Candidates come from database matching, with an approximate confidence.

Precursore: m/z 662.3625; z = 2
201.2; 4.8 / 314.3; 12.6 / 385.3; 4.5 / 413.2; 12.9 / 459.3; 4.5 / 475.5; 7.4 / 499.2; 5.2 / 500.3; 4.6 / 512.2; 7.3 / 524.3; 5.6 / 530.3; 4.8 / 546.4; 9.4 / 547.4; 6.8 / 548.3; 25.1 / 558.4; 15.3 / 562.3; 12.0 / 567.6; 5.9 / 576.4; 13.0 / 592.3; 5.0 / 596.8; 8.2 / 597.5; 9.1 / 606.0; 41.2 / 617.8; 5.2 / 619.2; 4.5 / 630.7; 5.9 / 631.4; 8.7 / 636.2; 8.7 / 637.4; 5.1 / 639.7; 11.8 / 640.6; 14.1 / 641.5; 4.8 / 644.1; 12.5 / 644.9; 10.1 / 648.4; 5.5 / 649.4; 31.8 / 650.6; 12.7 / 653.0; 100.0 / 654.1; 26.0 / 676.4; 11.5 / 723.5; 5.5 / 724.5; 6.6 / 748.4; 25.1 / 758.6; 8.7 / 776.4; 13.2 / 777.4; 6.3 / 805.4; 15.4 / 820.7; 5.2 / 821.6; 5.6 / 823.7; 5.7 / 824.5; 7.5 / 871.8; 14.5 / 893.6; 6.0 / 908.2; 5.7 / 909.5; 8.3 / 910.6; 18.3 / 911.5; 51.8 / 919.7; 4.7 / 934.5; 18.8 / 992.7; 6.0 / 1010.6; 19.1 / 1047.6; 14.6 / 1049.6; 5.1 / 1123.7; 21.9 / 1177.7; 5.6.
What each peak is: y4 (548.3), y5 (649.4), y6 (748.4), y7 (911.5), y8 (1010.6), y9 (1123.7), y9 2+ (562.3), b2 (201.2), b3 (314.3), b4 (413.2), b5 (576.4), b7 (776.4), b9 (1049.6), b10 (1177.7), y4-H2O (530.3), y5-H2O (631.4), y7-H2O (893.6), y8-H2O (992.7), b5-H2O (558.4), b7-H2O (758.6), a4 (385.3), parent-H2O 2+ (653.0), b7 M+1 (777.4)
Match: TVIVYVTD(cam)TQK (prob. 0.70) / anything else (prob. 0.30)
Neutral mass: 1322.710 Da

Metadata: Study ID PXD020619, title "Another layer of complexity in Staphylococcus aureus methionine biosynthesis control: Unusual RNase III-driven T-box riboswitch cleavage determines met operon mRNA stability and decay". Taxonomy: Staphylococcus aureus subsp. aureus str. Newman. Peptides were generated by digestion with trypsin. MS/MS fragmentation: CID. MS2 resolution: low (0.5 m/z tolerance).